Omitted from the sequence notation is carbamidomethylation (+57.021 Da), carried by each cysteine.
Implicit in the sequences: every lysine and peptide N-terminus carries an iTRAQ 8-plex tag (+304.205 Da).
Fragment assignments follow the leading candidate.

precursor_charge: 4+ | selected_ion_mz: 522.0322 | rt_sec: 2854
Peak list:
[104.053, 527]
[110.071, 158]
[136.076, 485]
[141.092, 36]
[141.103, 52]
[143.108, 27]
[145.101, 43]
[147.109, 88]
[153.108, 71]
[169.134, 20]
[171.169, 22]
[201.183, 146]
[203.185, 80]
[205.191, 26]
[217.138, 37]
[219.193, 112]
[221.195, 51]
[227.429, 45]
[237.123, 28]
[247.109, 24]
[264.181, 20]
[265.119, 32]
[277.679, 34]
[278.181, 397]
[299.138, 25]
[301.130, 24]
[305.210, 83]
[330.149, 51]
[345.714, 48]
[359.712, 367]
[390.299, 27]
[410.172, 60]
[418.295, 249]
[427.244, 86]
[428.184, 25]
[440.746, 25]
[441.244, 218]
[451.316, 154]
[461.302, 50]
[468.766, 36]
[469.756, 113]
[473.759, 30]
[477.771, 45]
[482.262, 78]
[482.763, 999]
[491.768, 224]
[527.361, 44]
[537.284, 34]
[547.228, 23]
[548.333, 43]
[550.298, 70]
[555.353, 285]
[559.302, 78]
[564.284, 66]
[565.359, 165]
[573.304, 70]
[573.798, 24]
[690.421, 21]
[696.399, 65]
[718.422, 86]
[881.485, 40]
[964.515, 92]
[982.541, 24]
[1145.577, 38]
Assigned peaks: 104.05 (immonium M), 110.07 (immonium H), 136.08 (immonium Y), 237.12 (int YT-CO), 247.11 (int YT-H2O), 265.12 (int YT), 278.18 (b2^2), 301.13 (int HY), 305.21 (whole tag), 359.71 (b3^2), 390.30 (a1), 410.17 (int YYT-H2O), 418.30 (b1), 428.18 (int YYT), 441.24 (b4^2), 451.32 (y1), 482.76 (b5-H2O^2), 491.77 (b5^2), 527.36 (a2), 548.33 (y2-NH3), 555.35 (b2), 565.36 (y2), 573.30 (b6^2), 690.42 (a3), 696.40 (y3), 718.42 (b3), 881.49 (b4), 964.52 (b5-H2O), 1145.58 (b6)
Plausible peptides:
1) IHYYTYMIMNK [99%]
Elemental formula: C83[13C]14H149N21[15N]2O23S2
Theoretical neutral mass: 2084.1048 Da
Precursor mass error: -2.5 ppm
Bonds covered: 9 of 10
Species: Capra hircus

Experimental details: Species of origin: Capra hircus. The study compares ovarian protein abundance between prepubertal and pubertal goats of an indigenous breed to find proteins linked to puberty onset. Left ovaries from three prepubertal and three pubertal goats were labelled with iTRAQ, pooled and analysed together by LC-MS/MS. Peptides were generated by digestion with trypsin. The data come from Q Exactive HF.